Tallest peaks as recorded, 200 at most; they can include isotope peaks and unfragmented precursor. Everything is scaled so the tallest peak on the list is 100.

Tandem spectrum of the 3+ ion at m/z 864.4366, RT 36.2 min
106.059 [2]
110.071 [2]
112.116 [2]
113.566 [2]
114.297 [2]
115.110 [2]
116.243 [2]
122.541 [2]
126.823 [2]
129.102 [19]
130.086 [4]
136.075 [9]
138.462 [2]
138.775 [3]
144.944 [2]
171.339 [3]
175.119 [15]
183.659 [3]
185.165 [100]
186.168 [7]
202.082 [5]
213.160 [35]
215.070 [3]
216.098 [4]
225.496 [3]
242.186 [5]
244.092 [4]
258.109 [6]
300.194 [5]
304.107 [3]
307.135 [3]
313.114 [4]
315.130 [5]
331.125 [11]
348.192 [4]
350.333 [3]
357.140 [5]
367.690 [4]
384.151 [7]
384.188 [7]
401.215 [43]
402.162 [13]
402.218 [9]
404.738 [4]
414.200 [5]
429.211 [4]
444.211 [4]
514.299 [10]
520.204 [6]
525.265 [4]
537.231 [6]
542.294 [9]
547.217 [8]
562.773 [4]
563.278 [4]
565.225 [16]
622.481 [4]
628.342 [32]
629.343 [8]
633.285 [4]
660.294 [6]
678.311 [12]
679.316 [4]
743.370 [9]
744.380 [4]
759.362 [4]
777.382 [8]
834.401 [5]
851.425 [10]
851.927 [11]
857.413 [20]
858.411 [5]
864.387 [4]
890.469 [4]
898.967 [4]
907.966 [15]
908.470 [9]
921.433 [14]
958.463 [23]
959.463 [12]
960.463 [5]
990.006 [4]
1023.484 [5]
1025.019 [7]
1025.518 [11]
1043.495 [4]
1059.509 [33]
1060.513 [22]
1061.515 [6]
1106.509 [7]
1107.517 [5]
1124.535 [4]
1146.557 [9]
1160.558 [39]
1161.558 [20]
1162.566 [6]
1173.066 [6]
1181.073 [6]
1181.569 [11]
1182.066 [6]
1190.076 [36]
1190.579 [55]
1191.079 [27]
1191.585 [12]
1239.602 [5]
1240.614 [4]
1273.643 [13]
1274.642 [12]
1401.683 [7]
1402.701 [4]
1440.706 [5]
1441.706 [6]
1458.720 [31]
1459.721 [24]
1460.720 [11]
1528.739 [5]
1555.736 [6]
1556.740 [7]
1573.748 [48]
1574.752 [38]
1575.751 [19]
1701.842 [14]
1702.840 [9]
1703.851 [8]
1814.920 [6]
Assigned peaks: [(185.165, "a2+"), (1190.579, "y22++ isotope"), (1573.748, "y14+"), (401.215, "y3+"), (1160.558, "y10+"), (1574.752, "y14+ isotope"), (1190.076, "y22++"), (213.160, "b2+"), (1059.509, "y9+"), (628.342, "y5+"), (1458.720, "y13+"), (1191.079, "y22++ 2nd isotope"), (1459.721, "y13+ isotope"), (958.463, "y8+"), (1060.513, "y9+ isotope"), (857.413, "y7+"), (1161.558, "y10+ isotope"), (1575.751, "y14+ 2nd isotope"), (907.966, "y16++"), (175.119, "y1+"), (1701.842, "y15+"), (1273.643, "y11+"), (959.463, "y8+ isotope"), (1191.585, "y22++ 3rd isotope"), (1274.642, "y11+ isotope"), (851.927, "y15++ isotope"), (1181.569, "y22-NH3++"), (1025.518, "y18++ isotope"), (331.125, "int(TND)"), (1460.720, "y13+ 2nd isotope"), (851.425, "y15++"), (514.299, "y4+"), (743.370, "y6+"), (1702.840, "y15+ isotope"), (908.470, "y16++ isotope"), (402.218, "y3+ isotope"), (136.075, "imm(Y)"), (1146.557, "y21++"), (629.343, "y5+ isotope"), (1703.851, "y15+ 2nd isotope"), (777.382, "b8+"), (1556.740, "y14-H2O+ isotope"), (1025.019, "y18++"), (384.188, "y3-NH3+"), (186.168, "a2+ isotope"), (1182.066, "y22-NH3++ isotope"), (1555.736, "y14-H2O+"), (1061.515, "y9+ 2nd isotope"), (258.109, "int(GEA)"), (1814.920, "y16+"), (1181.073, "y22-H2O++"), (1441.706, "y13-NH3+"), (1162.566, "y10+ 2nd isotope"), (858.411, "y7+ isotope"), (1440.706, "y13-H2O+"), (242.186, "int(LK)"), (202.082, "int(SGG)"), (315.130, "int(GGEA)"), (300.194, "b3+"), (1239.602, "y23++"), (414.200, "int(DGQL)"), (960.463, "y8+ 2nd isotope"), (429.211, "y7++"), (759.362, "b8-H2O+"), (525.265, "b6-H2O+"), (744.380, "y6+ isotope"), (898.967, "y16-H2O++"), (890.469, "b9+"), (313.114, "int(TND-H2O)"), (244.092, "int(GGE)"), (348.192, "int(AYL)"), (216.098, "int(TN)")]
Proposed peptide: IVSGGEAYLKDGQLTTTNDNLPER (99%)
Mods: none; Formula: C110H179N31O41; Calculated mass: 2590.2875 Da; Mass error: +0.2 ppm; Share of listed intensity explained: 80%; Backbone bonds with an ion: 18 of 23; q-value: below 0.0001; Measured neutral mass: 2590.288 Da

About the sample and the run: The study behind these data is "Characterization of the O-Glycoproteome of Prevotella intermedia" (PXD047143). Organism: Prevotella intermedia ATCC 25611 = DSM 20706. Sample conditions: strain: ATCC 25611. Digestion enzyme: trypsin. Analysis was carried out on Orbitrap Fusion Lumos.